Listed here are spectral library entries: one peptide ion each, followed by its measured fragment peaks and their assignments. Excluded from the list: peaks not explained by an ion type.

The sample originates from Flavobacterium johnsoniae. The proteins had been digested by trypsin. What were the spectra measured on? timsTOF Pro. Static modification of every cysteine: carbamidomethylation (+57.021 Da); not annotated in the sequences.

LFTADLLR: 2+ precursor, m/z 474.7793
    '233.164' '6' a2
    '261.159' '4' b2
    '288.198' '1' y2
    '300.153' '6' internal ADL
    '344.194' '1' b3-H2O
    '384.259' '5' y3-NH3
    '401.287' '11' y3
    '409.225' '4' y7-H2O^2
    '435.187' '3' internal FTAD
    '465.773' '10' parent-H2O^2
    '498.296' '2' y4-H2O
    '499.283' '2' y4-NH3
    '516.310' '16' y4
    '520.276' '2' a5
    '548.274' '2' b5
    '587.348' '27' y5
    '670.390' '3' y6-H2O
    '688.399' '100' y6
    '817.451' '13' y7-H2O
    '835.473' '17' y7
Certainty: 99%